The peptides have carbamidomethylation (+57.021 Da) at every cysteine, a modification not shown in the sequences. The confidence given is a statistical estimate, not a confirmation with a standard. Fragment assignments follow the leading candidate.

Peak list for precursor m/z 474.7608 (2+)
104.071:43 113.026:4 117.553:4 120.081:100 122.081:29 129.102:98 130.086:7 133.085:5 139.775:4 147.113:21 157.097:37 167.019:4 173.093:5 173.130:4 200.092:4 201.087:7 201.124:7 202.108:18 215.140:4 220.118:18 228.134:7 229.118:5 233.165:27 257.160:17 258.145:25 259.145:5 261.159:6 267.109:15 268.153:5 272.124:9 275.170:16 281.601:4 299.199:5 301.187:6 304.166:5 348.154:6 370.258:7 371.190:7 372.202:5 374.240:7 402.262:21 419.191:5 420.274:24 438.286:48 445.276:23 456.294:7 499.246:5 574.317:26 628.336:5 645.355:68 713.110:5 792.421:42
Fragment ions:
y1 +K: 147.113
y2 +Q: 275.170
y3 +V: 374.240
y4 +A: 445.276
y5 +E: 574.317
y6 +A: 645.355
y7 +F: 792.421
b1 +[+43.0058]-L: 157.097
b2 +F: 304.166
y1-NH3: 130.086
y2-H2O: 257.160
y2-NH3: 258.145
y6-NH3: 628.336
a1: 129.102
AE-CO internal: 173.093
AE internal: 201.087
VQ internal: 228.134
AEA internal: 272.124
FAE internal: 348.154
AEAV internal: 371.190
FAEA internal: 419.191
imm. F: 120.081
Best hit: [+43.0058]-LFAEAVQK
Confidence: very strong, 99%
Chemical formula: C43H69N11O13; Calculated mass: 947.5076 Da; Precursor mass error: -0.6 ppm; Bonds covered: 7 of 7; From protein: Carbamoyl-phosphate synthase [ammonia], mitochondrial (CPS1, P31327); Protein positions: 1472-1479; Precursor neutral mass: 947.507 Da; Stretches of unproven order: none

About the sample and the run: The specimen is from Homo sapiens. Conditions of this sample: method: Q Exactive, LC-MS/MS. The peptides come from proteins digested with trypsin. Tandem mass spectra were obtained by HCD.